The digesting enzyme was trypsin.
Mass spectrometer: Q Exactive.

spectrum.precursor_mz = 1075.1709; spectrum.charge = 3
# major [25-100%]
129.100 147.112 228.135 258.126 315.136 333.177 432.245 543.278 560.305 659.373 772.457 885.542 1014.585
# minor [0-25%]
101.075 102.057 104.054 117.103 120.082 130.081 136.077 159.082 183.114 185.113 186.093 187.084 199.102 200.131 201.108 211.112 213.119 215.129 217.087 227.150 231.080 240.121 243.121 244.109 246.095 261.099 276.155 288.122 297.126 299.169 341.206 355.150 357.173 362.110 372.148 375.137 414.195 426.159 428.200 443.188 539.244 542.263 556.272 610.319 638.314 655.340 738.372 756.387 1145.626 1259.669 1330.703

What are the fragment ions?
333.177 [y(3)], 560.305 [y(5)], 659.373 [y(6)], 432.245 [y(4)], 228.135 [b(2)], 772.457 [y(7)], 543.278 [y(5)-NH3], 147.112 [y(1)], 885.542 [y(8)], 1014.585 [y(9)], 655.340 [b(6)], 542.263 [b(5)], 1259.669 [y(11)], 104.054 [imm. M], 638.314 [b(6)-NH3], 1145.626 [y(10)], 1330.703 [y(12)], 375.137 [int(NME)], 443.188 [int(QENA)], 738.372 [b(7)-H2O], 276.155 [y(2)], 756.387 [b(7)], 288.122 [int(ASE)]

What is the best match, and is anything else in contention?
1. VQENALTGTTTEMDDASEANMELLVQVGEK (prob. 99%)

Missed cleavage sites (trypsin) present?
No missed cleavages.

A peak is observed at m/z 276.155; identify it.
It is y(2) at m/z 276.155: the last 2 residues (EK), charge 1+.

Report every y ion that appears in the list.
y1, y2, y3, y4, y5, y6, y7, y8, y9, y10, y11 and y12.